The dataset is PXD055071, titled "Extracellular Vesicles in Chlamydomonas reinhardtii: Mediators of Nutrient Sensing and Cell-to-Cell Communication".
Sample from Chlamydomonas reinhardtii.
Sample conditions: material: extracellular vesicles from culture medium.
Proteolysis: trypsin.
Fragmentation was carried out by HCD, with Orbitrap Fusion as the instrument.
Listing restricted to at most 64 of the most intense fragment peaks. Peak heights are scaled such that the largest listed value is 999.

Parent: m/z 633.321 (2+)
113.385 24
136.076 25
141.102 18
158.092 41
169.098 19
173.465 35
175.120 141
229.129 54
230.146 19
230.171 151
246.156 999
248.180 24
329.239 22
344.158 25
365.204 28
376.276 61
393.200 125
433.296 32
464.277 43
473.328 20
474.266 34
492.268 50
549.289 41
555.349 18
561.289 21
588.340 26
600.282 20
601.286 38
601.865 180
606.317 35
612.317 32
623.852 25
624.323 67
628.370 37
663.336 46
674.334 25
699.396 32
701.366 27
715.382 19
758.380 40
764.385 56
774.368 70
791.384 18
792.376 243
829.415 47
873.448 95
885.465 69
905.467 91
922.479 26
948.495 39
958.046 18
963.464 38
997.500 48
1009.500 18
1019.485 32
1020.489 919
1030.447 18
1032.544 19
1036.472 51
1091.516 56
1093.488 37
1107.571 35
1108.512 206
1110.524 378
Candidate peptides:
* [TMT6plex]-M[Dioxidation]VGGGELDAR [very likely]
Modifications: a TMT 6/10/11-plex tag on the N-terminus and dioxidation on M1
Molecular formula: C48[13C]4H89N14[15N]O19S
Calculated mass: 1264.6284 Da
Explained intensity: 64%
Bond coverage: 9 of 9
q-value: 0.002
Protein match: Uncharacterized protein (CHLRE_11g482001v5, A0A2K3D8S7)
Observed mass: 1264.627 Da
Fragment matches:
113.385 24 unassigned
136.076 25 unassigned
141.102 18 unassigned
158.092 41 y(1)-NH3
169.098 19 unassigned
173.465 35 unassigned
175.120 141 y(1)
229.129 54 y(2)-NH3
230.146 19 unassigned
230.171 151 intact tag
246.156 999 y(2)
248.180 24 unassigned
329.239 22 unassigned
344.158 25 y(3)-NH3
365.204 28 a(1)
376.276 61 unassigned
393.200 125 b(1)
433.296 32 unassigned
464.277 43 a(2)
473.328 20 unassigned
474.266 34 y(4)
492.268 50 b(2)
549.289 41 b(3)
555.349 18 unassigned
561.289 21 unassigned
588.340 26 unassigned
600.282 20 unassigned
601.286 38 unassigned
601.865 180 unassigned
606.317 35 b(4)
612.317 32 unassigned
623.852 25 unassigned
624.323 67 precursor-H2O 2+
628.370 37 unassigned
663.336 46 b(5)
674.334 25 unassigned
699.396 32 unassigned
701.366 27 unassigned
715.382 19 unassigned
758.380 40 unassigned
764.385 56 a(6)
774.368 70 y(8)
791.384 18 unassigned
792.376 243 b(6)
829.415 47 unassigned
873.448 95 y(9)
885.465 69 unassigned
905.467 91 b(7)
922.479 26 unassigned
948.495 39 unassigned
958.046 18 unassigned
963.464 38 unassigned
997.500 48 unassigned
1009.500 18 unassigned
1019.485 32 unassigned
1020.489 919 b(8)
1030.447 18 unassigned
1032.544 19 unassigned
1036.472 51 unassigned
1091.516 56 b(9)
1093.488 37 unassigned
1107.571 35 unassigned
1108.512 206 unassigned
1110.524 378 unassigned